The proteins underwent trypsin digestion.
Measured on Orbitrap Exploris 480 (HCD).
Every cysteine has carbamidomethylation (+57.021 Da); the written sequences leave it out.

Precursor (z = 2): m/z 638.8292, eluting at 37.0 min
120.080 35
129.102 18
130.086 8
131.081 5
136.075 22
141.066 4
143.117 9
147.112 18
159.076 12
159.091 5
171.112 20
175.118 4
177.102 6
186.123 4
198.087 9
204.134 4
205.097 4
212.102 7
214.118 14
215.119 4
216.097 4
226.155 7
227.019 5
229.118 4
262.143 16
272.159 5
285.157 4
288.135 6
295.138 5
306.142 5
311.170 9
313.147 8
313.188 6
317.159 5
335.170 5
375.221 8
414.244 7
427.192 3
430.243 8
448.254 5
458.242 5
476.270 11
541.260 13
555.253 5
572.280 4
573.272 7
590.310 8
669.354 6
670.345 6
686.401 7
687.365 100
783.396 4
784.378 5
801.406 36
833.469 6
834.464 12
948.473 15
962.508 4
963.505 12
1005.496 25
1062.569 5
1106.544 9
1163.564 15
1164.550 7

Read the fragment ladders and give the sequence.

A precursor at m/z 638.8292 with charge 2+ means a neutral mass of 1275.644 Da.

From a start of water plus a proton (19.018), the y ions read from the C-terminal end:
y1 147.112: +128.094 = K
y3 375.221: +228.109 = possibly D + L/I, or E + V, or M + P (order not shown)
y4 476.270: +101.049 = T
y5 590.310: +114.040 = N
y6 687.365: +97.055 = P
y7 801.406: +114.041 = N
y8 948.473: +147.067 = F
y9 1005.496: +57.023 = G
y10 1106.544: +101.048 = T
y11 1163.564: +57.020 = G
MH+ minus the last y ion: 113.09 = L/I

b series, read from the N-terminus, starting from a proton (1.007):
b2 171.112: +170.105 = possibly A + V, or G + L/I (order not shown)
b3 272.159: +101.047 = T

Reading, N- to C-terminus: LGTGFNPNT<gap 228.109>K (unresolved stretches are given as masses). Read L as L or I.

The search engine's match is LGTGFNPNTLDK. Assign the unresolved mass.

LD accounts for the 228.109 gap (calc. 228.111).
Whole peptide: calculated 1275.646 Da, measured 1275.644.

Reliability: secure, 99%
Ion assignments: 120.080 is imm F | 129.102 is y1-H2O | 130.086 is y1-NH3 | 131.081 is int(GT-CO) | 141.066 is int(GT-H2O) | 143.117 is a2 | 147.112 is y1 | 159.076 is int(GT) | 171.112 is b2 | 177.102 is int(GF-CO) | 198.087 is int(NT-H2O) | 205.097 is int(GF) | 212.102 is int(NP) | 216.097 is int(NT) | 229.118 is int(LD) | 272.159 is b3 | 288.135 is int(TGF-H2O) | 295.138 is int(PNT-H2O) | 306.142 is int(TGF) | 311.170 is b4-H2O | 313.147 is int(PNT) | 375.221 is y3 | 427.192 is int(NPNT) | 458.242 is b5-H2O | 476.270 is y4 | 541.260 is int(PNTLD) | 572.280 is b6-H2O | 590.310 is y5 | 669.354 is y6-H2O | 687.365 is y6 | 783.396 is y7-H2O | 801.406 is y7 | 948.473 is y8 | 1005.496 is y9 | 1106.544 is y10 | 1163.564 is y11